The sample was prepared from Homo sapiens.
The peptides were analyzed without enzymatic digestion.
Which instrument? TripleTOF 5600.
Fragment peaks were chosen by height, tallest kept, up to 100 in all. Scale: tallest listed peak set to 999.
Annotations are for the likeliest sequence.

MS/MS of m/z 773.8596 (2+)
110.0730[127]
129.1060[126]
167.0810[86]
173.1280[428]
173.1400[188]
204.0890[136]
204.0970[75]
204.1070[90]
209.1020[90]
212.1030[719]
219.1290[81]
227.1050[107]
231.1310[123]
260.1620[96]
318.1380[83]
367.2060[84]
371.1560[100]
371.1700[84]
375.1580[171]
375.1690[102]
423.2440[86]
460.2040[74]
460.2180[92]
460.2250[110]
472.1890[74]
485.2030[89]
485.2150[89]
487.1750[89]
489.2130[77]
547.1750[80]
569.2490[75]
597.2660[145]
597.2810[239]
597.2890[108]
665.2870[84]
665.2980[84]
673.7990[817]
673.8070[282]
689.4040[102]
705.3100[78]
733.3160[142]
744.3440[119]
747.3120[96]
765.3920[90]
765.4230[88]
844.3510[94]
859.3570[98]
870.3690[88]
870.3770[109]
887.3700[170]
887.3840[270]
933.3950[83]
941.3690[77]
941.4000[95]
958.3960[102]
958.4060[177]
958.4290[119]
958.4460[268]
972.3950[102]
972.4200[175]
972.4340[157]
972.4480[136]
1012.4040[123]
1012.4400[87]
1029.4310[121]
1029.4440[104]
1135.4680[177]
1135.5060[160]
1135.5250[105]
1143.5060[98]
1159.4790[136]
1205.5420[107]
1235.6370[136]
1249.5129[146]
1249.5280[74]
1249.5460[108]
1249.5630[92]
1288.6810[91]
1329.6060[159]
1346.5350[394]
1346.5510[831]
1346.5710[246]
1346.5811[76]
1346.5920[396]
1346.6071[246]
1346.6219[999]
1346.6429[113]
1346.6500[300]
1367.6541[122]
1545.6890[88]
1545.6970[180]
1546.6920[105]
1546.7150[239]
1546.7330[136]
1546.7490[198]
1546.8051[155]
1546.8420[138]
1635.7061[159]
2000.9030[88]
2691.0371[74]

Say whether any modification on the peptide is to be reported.
Negative.

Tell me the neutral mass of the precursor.
With 1.00728 as the proton mass, (m/z − 1.00728) × 2 = 1545.705 Da.

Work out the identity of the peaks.
| m/z | ion |
|---|---|
| 110.0730 | immonium H |
| 173.1280 | a2 |
| 204.0970 | y2 |
| 318.1380 | y4 |
| 460.2180 | y6 |
| 597.2810 | y7 |
| 665.2870 | y13-NH3^2 |
| 673.7990 | y13^2 |
| 744.3440 | y8 |
| 933.3950 | b8-NH3 |
| 972.4340 | y10 |
| 1135.5060 | y11 |
| 1249.5280 | y12 |
| 1329.6060 | y13-NH3 |
| 1346.5920 | y13 |
| 1546.7150 | precursor |

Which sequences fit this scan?
SIPNYNNFHAAGGQG (0.99)

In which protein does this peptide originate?
Tyrosine-protein kinase Fyn (FYN, P06241), residues 46 to 60.

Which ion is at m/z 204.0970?
m/z 204.0970 is due to y2, that is, the last 2 residues (QG), charge 1+.